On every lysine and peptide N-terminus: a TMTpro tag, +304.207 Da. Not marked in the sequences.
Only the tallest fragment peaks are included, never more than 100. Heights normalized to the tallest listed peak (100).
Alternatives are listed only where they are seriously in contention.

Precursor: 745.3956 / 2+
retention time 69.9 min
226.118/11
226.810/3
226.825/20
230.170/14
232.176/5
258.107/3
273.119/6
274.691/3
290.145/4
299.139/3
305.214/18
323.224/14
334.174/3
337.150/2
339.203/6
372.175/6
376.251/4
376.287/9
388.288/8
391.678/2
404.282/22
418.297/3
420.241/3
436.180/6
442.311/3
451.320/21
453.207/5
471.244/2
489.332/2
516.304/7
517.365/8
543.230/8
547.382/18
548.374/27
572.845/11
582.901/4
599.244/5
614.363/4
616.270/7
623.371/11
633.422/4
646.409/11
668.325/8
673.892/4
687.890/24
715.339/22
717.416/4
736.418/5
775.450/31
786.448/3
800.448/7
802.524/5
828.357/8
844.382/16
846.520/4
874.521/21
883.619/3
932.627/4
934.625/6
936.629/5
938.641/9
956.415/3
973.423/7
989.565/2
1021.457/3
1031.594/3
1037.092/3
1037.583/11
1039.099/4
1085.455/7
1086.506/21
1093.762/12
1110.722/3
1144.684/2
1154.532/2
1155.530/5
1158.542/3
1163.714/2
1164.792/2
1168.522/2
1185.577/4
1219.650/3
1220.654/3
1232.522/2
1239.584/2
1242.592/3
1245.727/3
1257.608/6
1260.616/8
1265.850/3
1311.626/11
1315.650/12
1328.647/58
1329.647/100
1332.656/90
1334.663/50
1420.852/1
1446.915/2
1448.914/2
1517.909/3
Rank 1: VLEEVYYDR, near certain
Theoretical neutral mass: 1488.7785 Da
Error: -1.2 ppm
Share of listed intensity explained: 24%
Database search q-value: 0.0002
Protein: Solute-binding protein family 3/N-terminal domain-containing protein (Bd1343, Q6MNB6)
Protein positions: 136-144
Observed mass: 1488.777 Da
Residues the ladder does not order: D8-R9
Interpreted peaks: [(290.145, "y2"), (453.207, "y3"), (616.270, "y4"), (715.339, "y5"), (844.382, "y6"), (973.423, "y7"), (1086.506, "y8"), (404.282, "b1"), (517.365, "b2"), (646.409, "b3"), (775.450, "b4"), (874.521, "b5"), (1037.583, "b6"), (273.119, "y2-NH3"), (436.180, "y3-NH3"), (599.244, "y4-NH3"), (376.287, "a1"), (846.520, "a5"), (372.175, "internal LEE"), (471.244, "internal LEEV"), (305.214, "intact tag")]
Probably co-isolated: LANNPGSIFAQKPIR/3 at m/z 745.45, with b2 489.332, b4 717.416, y7 1163.714, y10 1420.852, y11 1517.909

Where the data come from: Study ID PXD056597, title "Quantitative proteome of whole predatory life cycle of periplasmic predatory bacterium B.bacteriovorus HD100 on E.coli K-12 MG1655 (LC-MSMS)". The sample originates from Bdellovibrio bacteriovorus HD100. Sample conditions: strain: HD100 and K-12 MG1655; material: cell pellet; genotype: wild type; medium: Ca/HEPES buffer. The peptides come from proteins digested with trypsin. Spectra from Orbitrap Fusion Lumos.